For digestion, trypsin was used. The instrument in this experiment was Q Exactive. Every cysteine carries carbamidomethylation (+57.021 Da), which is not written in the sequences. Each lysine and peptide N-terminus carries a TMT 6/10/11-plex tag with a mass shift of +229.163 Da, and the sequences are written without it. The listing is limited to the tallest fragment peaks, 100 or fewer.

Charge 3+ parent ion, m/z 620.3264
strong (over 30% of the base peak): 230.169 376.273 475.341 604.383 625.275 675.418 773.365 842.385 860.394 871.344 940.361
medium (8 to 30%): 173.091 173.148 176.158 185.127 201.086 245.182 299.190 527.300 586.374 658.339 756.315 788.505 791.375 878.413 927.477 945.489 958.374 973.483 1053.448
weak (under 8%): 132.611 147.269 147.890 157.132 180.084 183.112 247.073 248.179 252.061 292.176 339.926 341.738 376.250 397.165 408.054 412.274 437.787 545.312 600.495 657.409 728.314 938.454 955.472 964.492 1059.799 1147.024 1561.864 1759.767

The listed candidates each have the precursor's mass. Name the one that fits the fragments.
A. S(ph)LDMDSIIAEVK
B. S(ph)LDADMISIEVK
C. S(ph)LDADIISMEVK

Answer: A
Counting the matched b and y ions gives 10 for A, 5 for B and 5 for C.

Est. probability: 99%
Matched peaks:
y(1)+ 376.273
y(2)+ 475.341
y(4)+ 675.418
b(6)-H2O+ 940.361
y(3)+ 604.383
whole tag 230.169
b(3)+ 625.275
b(5)+ 871.344
b(5)-H3PO4+ 773.365
b(6)-H3PO4+ 860.394
b(3)-H3PO4+ 527.300
b(7)-H2O+ 1053.448
b(6)+ 958.374
y(5)+ 788.505
y(3)-H2O+ 586.374
int(AE-CO) 173.091
int(IA) 185.127
int(AE) 201.086
b(4)+ 756.315
b(7)-H3PO4+ 973.483
b(4)-H3PO4+ 658.339
b(1)+ 397.165
int(DM) 247.073
int(IA-CO) 157.132
y(4)-H2O+ 657.409
b(2)-H3PO4+ 412.274